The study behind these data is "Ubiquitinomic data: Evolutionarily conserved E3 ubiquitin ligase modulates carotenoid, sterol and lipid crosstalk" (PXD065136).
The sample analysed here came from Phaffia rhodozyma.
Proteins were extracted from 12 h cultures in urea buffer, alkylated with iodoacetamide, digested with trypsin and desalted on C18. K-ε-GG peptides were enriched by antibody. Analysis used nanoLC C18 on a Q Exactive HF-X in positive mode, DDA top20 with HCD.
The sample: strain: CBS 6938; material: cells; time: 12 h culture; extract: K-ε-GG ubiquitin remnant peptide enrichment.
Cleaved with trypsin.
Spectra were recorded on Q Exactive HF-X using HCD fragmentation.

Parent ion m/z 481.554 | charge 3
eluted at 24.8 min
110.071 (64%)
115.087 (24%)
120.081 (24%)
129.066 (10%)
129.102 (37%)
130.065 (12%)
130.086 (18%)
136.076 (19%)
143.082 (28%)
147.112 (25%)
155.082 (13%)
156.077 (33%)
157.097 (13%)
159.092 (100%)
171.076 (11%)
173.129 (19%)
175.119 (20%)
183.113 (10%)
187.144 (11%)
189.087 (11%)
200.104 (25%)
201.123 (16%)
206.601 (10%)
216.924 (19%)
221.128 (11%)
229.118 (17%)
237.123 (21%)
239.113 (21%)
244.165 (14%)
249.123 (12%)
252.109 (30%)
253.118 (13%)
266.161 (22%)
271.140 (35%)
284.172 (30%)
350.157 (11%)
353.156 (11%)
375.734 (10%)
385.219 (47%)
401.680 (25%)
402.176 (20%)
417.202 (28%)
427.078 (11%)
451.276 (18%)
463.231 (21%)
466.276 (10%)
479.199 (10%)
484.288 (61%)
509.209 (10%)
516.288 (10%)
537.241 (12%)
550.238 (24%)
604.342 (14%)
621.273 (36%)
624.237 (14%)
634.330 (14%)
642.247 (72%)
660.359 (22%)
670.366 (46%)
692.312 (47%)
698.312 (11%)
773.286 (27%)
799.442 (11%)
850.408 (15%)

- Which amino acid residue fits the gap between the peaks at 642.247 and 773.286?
  A residue mass of 131.040, that of methionine (M), matches the observed gap of 131.039.

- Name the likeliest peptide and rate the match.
  HNTSSDMWVTHK
Match probability: 0.99

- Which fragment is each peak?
  110.07 (imm. H) | 129.10 (y1-H2O+) | 130.09 (y1-NH3+) | 147.11 (y1+) | 159.09 (imm. W) | 252.11 (b2+) | 266.16 (y2-H2O+) | 284.17 (y2+) | 353.16 (b3+) | 385.22 (y3+) | 466.28 (y4-H2O+) | 484.29 (y4+) | 509.21 (b5-H2O+) | 537.24 (y9-NH3++) | 624.24 (b6-H2O+) | 642.25 (b6+) | 670.37 (y5+) | 773.29 (b7+)

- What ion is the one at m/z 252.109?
  m/z 252.109, ion b2+, the first 2 residues (HN), charge 1+.

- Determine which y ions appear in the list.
  y1, y2, y3, y4 and y5.

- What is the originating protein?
  Fatty acid-2 hydroxylase (A0A0F7SLC0), residues 20 to 31.

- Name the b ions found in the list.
  b2, b3, b6 and b7.